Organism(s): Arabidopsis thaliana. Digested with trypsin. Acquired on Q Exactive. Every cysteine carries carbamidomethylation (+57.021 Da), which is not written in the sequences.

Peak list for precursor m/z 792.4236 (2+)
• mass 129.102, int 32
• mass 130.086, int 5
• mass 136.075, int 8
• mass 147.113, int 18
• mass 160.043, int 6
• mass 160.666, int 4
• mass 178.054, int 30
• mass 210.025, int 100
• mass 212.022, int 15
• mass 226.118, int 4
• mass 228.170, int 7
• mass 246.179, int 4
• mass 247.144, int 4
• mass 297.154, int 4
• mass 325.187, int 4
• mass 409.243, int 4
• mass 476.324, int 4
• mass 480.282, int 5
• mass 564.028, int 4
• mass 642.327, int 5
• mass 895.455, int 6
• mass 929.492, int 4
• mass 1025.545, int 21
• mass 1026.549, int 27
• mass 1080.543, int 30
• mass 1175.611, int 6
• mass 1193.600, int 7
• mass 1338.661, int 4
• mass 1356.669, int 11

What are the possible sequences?
KVYIGQGDSGVAYVK 0.98

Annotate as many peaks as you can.
y1 at 147.11; y2 at 246.18; y3 at 409.24; y4 at 480.28; y9 at 895.46; y11 at 1080.54; y12 at 1193.60; y13 at 1356.67; b2 at 228.17; b12 at 1175.61; b13 at 1338.66; y1-H2O at 129.10; y1-NH3 at 130.09; imm Y at 136.08

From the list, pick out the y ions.
y1, y2, y3, y4, y9, y11, y12 and y13.

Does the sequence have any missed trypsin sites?
Yes, 1; the enzyme did not cut after K1.